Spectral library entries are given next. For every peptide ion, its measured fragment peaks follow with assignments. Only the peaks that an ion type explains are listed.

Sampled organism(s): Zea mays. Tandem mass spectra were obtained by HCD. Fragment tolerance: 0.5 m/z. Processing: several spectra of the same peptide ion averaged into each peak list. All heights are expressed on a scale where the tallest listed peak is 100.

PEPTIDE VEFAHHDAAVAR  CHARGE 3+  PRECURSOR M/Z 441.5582
158.1(5%) <y1-NH3>
175.1(24%) <y1>
201.2(51%) <a2>
229.2(27%) <b2>
246.2(8%) <y2>
328.2(9%) <y3-NH3>
345.3(7%) <y3>
370.3(32%) <y7²⁺>
416.3(12%) <y4>
429.9(5%) <y8-H2O²⁺>
439.0(52%) <y8²⁺>
465.4(6%) <y9-H2O²⁺>
474.4(13%) <y9²⁺>
487.4(60%) <y5>
488.3(9%) <y5+i>
548.0(22%) <y10²⁺>
602.4(75%) <y6>
603.4(36%) <y6+i>
612.5(16%) <y11²⁺>
722.5(6%) <y7-NH3>
739.5(100%) <y7>
740.5(25%) <y7+i>
876.6(12%) <y8>
Probability correct: 99%

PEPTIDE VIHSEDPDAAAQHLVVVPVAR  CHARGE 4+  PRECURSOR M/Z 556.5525
175.1(18%) <y1>
221.7(21%) <y4²⁺>
350.3(24%) <b3>
442.4(100%) <y4>
443.3(25%) <y4+i>
541.4(20%) <y5>
566.4(16%) <b5>
630.6(18%) <y12²⁺>
640.5(34%) <y6>
641.5(13%) <y6+i>
663.4(13%) <b6-H2O>
681.4(53%) <b6>
682.4(16%) <b6+i>
686.6(29%) <b13²⁺>
714.6(19%) <y14-H2O²⁺>
739.6(45%) <y7>
740.6(18%) <y7+i>
743.1(28%) <b14²⁺>
792.7(32%) <b15²⁺>
852.7(28%) <y8>
893.5(18%) <b8>
Probability correct: 99%

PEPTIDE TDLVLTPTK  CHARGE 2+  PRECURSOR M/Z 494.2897
147.1(16%) <y1>
189.1(24%) <a2>
199.2(11%) <b2-H2O>
217.1(54%) <b2>
248.2(12%) <y2>
312.2(6%) <b3-H2O>
327.3(10%) <y3-H2O>
330.2(32%) <b3>
345.3(100%) <y3>
428.3(6%) <y4-H2O>
446.3(31%) <y4>
447.3(5%) <y4+i>
541.4(18%) <y5-H2O>
559.4(47%) <y5>
560.4(10%) <y5+i>
640.5(5%) <y6-H2O>
658.5(48%) <y6>
659.5(11%) <y6+i>
771.6(38%) <y7>
772.5(9%) <y7+i>
886.6(7%) <y8>
Probability correct: 99%